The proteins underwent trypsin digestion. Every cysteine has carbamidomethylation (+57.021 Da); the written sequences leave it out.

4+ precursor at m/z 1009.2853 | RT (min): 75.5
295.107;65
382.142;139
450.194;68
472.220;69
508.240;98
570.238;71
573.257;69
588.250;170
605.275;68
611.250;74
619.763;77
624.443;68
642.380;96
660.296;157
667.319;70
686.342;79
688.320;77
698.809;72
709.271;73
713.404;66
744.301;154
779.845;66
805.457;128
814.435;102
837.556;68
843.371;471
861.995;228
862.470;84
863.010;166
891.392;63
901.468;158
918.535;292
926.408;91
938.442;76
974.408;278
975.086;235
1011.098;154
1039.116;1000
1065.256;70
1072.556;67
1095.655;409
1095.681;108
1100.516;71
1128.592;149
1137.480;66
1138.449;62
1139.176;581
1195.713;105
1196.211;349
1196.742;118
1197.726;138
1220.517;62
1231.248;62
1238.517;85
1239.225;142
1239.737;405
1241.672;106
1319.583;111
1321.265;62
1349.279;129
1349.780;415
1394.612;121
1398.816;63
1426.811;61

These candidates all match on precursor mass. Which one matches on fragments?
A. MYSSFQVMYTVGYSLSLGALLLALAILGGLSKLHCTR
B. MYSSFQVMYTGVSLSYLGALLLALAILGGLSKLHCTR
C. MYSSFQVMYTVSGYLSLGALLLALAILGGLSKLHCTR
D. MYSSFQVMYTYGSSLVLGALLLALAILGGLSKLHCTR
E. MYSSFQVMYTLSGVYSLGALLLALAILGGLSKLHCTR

A. Number of matched b and y ions: 26 for A, 22 for B, 24 for C, 21 for D and 22 for E.

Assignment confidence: 0.99
Explained peaks:
mz,ion
1039.12,y20++
1139.18,y22++
843.37,b7
1095.66,y21++
1239.74,y24++ isotope
918.54,y17++
974.41,b8
975.09,y18++
862.00,y16++
901.47,y7
744.30,b6
1128.59,y10
1239.23,y24++
382.14,b3
1349.28,y26++
805.46,y15++
1394.61,b12
1319.58,b11-H2O
1241.67,y11
1195.71,y23++
814.44,y6
1238.52,b10
686.34,y5
573.26,y4
450.19,SSFQ internal
1137.48,b9
713.40,y13++
295.11,b2
1398.82,y27++
1220.52,b10-H2O